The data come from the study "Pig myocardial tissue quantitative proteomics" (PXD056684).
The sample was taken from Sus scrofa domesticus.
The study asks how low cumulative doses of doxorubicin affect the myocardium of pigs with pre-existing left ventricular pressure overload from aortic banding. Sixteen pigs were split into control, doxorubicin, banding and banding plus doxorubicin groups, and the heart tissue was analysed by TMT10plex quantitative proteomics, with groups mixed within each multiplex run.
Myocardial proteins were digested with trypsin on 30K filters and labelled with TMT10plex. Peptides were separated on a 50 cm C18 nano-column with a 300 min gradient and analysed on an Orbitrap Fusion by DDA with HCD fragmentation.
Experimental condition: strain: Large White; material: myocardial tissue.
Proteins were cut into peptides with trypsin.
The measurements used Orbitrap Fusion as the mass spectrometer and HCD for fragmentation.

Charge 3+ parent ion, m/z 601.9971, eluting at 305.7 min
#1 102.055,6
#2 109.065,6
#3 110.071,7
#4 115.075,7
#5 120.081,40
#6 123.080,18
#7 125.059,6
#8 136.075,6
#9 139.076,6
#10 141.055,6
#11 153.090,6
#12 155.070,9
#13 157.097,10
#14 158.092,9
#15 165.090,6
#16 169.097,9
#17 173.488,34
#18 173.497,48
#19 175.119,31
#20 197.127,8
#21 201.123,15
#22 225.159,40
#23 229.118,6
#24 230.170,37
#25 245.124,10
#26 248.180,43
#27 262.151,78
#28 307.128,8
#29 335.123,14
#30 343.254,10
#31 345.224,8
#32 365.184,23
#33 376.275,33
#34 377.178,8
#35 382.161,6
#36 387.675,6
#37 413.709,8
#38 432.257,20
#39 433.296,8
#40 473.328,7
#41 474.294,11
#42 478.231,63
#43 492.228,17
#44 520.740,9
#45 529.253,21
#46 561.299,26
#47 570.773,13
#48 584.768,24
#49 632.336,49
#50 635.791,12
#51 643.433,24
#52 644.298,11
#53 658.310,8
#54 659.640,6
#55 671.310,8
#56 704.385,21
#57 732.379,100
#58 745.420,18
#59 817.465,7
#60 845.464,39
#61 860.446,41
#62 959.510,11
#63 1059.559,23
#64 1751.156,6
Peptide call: (+229.16)-LMEEIVDLAESGIR (prob. 99%)
Elemental formula: C75[13C]4H135N18[15N]O26S
Calculated mass: 1802.9651 Da
Precursor error: +2.4 ppm
Backbone bonds with an ion: 11 of 13
Measured neutral mass: 1802.969 Da
Fragment annotation: 102.055 [immonium E]; 158.092 [y1-NH3+]; 175.119 [y1+]; 230.170 [cleaved tag]; 343.254 [b1+]; 345.224 [y3+]; 432.257 [y4+]; 474.294 [b2+]; 561.299 [y5+]; 632.336 [y6+]; 704.385 [a4+]; 732.379 [b4+]; 745.420 [y7+]; 817.465 [a5+]; 845.464 [b5+]; 860.446 [y8+]; 959.510 [y9+]; 1059.559 [b7+]